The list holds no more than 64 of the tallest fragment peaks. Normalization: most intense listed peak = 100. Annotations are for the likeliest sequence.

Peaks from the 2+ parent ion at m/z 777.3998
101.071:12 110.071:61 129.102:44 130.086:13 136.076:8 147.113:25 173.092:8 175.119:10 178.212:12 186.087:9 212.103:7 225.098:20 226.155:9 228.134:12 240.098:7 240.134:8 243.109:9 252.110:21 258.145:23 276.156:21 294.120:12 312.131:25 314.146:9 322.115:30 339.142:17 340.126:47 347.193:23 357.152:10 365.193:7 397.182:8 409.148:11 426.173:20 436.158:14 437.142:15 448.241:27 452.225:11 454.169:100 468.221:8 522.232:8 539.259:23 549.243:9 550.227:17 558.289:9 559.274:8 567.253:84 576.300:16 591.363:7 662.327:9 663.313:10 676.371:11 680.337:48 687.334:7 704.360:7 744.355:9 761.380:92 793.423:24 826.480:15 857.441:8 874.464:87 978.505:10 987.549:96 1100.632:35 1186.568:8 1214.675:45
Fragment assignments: b4 454.17; y9 987.55; y7 761.38; y8 874.46; b5 567.25; Imm-H 110.07; b6 680.34; b3 340.13; y11 1214.68; y1-H2O 129.10; y10 1100.63; b3-H2O 322.12; y4 448.24; y1 147.11; a3 312.13; b7 793.42; y2-H2O 258.15; y3 347.19; a5 539.26; y2 276.16; int HN 252.11; a4 426.17; int SH 225.10; int SHN 339.14; b5-NH3 550.23; y5 576.30; b4-NH3 437.14; b4-H2O 436.16; y1-NH3 130.09; Imm-Q 101.07; int NI 228.13; y12²⁺ 676.37; int SHNI 452.23; b6-NH3 663.31; b9 978.51; b6-H2O 662.33; int GQQ 314.15; int GQ 186.09; y7-NH3 744.36; y5-H2O 558.29; b5-H2O 549.24; y5-NH3 559.27; int TA 173.09; y8-NH3 857.44; y6 704.36; int HNI 365.19; y6-NH3 687.33
Interpretation: N(deam)SHNIIIGQQTAEK (confident, 99%)
Theoretical neutral mass: 1552.7845 Da
Explained intensity: 89%
Bonds covered: 12 of 13
Neutral mass: 1552.785 Da
Residues the ladder does not order: N1-S2

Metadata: Sample: Borreliella burgdorferi. Conditions of this sample: run type: fraction series; strain: B31-5A4; extract: total proteome, high pH reversed-phase fractionation; fraction: fraction 12.